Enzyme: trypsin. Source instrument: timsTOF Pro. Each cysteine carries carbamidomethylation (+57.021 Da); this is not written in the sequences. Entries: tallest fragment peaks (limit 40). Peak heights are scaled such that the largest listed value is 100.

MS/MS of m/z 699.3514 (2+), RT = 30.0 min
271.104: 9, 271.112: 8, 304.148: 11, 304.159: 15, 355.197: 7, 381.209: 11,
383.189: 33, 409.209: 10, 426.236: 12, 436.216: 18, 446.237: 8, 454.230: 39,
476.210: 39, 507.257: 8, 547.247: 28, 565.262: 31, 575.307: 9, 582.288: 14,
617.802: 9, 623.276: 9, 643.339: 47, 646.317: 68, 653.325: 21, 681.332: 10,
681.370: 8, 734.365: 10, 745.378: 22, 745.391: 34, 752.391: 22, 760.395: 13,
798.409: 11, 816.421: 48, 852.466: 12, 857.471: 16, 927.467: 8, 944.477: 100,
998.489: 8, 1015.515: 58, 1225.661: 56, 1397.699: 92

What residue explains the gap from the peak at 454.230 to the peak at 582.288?
The difference is 128.058, which corresponds to glutamine (Q), residue mass 128.059.

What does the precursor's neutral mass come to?
That works out to 1396.688 Da: (m/z − 1.00728) × 2.

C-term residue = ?
Residue: arginine (R).

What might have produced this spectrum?
DGPLAQAVVAGDER
P(correct): 0.99

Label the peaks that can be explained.
304.159 y2; 355.197 a4; 383.189 b4; 426.236 a5; 436.216 b5-H2O; 454.230 b5; 476.210 y4; 547.247 y5; 565.262 b6-NH3; 582.288 b6; 646.317 y6; 653.325 b7; 745.378 y7; 752.391 b8; 798.409 y8-H2O; 816.421 y8; 927.467 y9-NH3; 944.477 y9; 998.489 y10-NH3; 1015.515 y10; 1225.661 y12; 1397.699 precursor

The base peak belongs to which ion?
Peak at m/z 944.477, assigned y9: the last 9 residues (QAVVAGDER), charge 1+.

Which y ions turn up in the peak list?
y2, y4, y5, y6, y7, y8, y9, y10 and y12.